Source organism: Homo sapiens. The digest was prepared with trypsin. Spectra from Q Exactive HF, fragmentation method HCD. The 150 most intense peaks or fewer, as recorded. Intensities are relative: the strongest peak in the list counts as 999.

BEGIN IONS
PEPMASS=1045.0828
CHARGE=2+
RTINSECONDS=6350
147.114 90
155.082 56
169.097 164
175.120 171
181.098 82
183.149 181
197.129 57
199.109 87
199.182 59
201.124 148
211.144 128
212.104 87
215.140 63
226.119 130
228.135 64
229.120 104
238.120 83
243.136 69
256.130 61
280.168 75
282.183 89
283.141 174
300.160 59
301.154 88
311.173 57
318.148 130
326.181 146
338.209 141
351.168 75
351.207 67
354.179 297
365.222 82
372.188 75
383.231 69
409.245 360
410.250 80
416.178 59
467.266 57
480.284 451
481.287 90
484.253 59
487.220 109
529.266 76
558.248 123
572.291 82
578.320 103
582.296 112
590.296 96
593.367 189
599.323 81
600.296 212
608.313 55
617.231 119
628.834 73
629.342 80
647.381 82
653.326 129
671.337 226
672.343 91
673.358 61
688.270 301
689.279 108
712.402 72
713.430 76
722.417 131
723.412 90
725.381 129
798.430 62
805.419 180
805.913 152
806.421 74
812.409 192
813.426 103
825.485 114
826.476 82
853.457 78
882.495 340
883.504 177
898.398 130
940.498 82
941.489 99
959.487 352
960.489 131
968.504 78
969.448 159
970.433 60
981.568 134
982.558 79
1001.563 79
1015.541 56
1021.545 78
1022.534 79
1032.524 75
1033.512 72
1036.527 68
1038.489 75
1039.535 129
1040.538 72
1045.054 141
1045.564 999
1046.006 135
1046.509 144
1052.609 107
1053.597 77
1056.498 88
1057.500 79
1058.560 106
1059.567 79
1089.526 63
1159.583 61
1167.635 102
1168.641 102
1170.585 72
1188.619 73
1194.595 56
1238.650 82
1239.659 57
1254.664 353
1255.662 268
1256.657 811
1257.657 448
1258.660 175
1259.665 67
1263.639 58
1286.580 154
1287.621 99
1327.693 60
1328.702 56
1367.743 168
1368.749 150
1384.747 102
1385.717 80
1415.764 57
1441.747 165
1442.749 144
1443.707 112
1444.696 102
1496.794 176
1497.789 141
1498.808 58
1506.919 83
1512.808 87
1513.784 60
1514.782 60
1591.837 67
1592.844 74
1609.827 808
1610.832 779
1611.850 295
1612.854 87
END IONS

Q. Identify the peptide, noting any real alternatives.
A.
1) [Gln->pyro-Glu]-QLLAALEISDAVGPVFLGHR, 0.99

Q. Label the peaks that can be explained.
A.
175.120 → y1
197.129 → a2
228.135 → internal AVG
338.209 → b3
409.245 → b4
410.250 → b4 iso1
480.284 → b5
481.287 → b5 iso1
593.367 → b6
722.417 → b7
825.485 → y7
882.495 → y8
883.504 → y8 iso1
981.568 → y9
1052.609 → y10
1167.635 → y11
1168.641 → y11 iso1
1254.664 → y12
1255.662 → y12 iso1
1367.743 → y13
1368.749 → y13 iso1
1496.794 → y14
1497.789 → y14 iso1
1592.844 → y15-NH3

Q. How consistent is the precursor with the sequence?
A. The computed m/z is 1045.0757; the error is therefore +6.8 ppm.

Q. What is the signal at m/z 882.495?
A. It is y8 at m/z 882.495: the last 8 residues (GPVFLGHR), charge 1+.